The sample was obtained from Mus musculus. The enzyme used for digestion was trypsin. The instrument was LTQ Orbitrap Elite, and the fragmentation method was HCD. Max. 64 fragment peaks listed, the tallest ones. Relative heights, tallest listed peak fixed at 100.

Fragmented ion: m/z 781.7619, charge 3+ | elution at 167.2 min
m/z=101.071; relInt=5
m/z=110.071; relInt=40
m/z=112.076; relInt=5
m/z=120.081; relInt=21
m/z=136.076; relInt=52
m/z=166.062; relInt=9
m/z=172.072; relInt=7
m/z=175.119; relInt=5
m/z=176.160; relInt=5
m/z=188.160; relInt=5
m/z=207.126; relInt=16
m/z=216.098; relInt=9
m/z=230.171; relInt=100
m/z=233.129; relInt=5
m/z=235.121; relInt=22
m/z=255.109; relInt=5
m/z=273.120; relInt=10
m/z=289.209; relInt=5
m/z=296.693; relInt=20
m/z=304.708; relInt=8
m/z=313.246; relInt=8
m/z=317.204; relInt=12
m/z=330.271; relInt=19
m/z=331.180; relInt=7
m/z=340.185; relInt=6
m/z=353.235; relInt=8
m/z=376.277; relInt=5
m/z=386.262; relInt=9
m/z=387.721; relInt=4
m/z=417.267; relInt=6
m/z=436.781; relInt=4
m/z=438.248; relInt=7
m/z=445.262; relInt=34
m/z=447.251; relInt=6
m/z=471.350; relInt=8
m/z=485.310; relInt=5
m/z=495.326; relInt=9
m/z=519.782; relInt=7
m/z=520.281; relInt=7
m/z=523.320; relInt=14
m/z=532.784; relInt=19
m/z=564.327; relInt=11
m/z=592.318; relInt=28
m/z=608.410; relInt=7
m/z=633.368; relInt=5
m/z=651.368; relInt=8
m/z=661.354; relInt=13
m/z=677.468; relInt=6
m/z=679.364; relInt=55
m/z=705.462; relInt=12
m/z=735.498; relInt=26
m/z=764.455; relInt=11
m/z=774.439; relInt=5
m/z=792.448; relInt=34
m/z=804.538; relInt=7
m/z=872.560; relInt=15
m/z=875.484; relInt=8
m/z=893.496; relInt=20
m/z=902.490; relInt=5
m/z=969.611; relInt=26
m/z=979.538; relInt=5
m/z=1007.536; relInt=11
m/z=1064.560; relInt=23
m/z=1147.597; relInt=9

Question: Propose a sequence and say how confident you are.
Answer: (+229.16)-SQFSLTNGM(+15.99)YPHK(+229.16)LVF (99%)

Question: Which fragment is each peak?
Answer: tag ion at 230.171; b4 at 679.364; Imm-Y at 136.076; Imm-H at 110.071; b2 at 445.262; b5 at 792.448; y4 at 735.498; y6 at 969.611; b8 at 1064.560; internal-PH at 235.121; Imm-F at 120.081; b6 at 893.496; internal-PH-28 at 207.126; y5 at 872.560; b4-18 at 661.354; internal-PHK(+229.16)L at 705.462; b1 at 317.204; b7 at 1007.536; a5 at 764.455; internal-TNG at 273.120; b9-64 at 1147.597; internal-TN at 216.098; internal-HK(+229.16) at 495.326; a4 at 651.368; b6-18 at 875.484; internal-K(+229.16)L at 471.350; internal-NG at 172.072; internal-HK(+229.16)L at 608.410; a2 at 417.267; y6^2+ at 485.310; a1 at 289.209; internal-TNG-18 at 255.109; b5-18 at 774.439; a7 at 979.538; Imm-Q at 101.071; y5^2+ at 436.781

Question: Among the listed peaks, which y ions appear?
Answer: y4, y5 and y6.

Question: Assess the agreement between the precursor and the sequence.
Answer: By calculation the m/z is 781.7572, which means an error of +6.0 ppm.